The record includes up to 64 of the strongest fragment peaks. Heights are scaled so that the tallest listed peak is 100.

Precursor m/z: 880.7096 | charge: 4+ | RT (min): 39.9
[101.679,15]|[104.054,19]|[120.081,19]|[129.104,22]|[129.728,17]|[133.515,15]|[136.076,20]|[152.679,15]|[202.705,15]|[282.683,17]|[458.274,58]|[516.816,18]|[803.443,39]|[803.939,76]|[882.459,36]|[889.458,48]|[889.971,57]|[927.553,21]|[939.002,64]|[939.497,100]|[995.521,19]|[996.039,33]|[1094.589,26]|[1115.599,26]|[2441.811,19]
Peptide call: TAMESIQQIVDVNTIVGDPVETHDGSVIIPVSR, 0.60
Precursor neutral mass: 3518.809 Da
Marked peaks:
[101.679,15] none|[104.054,19] imm(M)|[120.081,19] none|[129.104,22] none|[129.728,17] none|[133.515,15] none|[136.076,20] none|[152.679,15] none|[202.705,15] none|[282.683,17] none|[458.274,58] y4|[516.816,18] none|[803.443,39] y15^2|[803.939,76] none|[882.459,36] none|[889.458,48] y17^2|[889.971,57] none|[927.553,21] y9|[939.002,64] y18^2|[939.497,100] y18^2 isotope|[995.521,19] y19^2|[996.039,33] none|[1094.589,26] none|[1115.599,26] none|[2441.811,19] none

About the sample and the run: This one is from Acididesulfobacillus acetoxydans. Sample conditions: strain: DSM 29876; material: cells; medium: anoxic basal medium with glycerol and yeast extract; time: mid-exponential phase; treatment: nitrate as electron acceptor (20 mM nitrate). Protein cleavage by trypsin. Spectra were recorded on Orbitrap Exploris 480 using HCD fragmentation.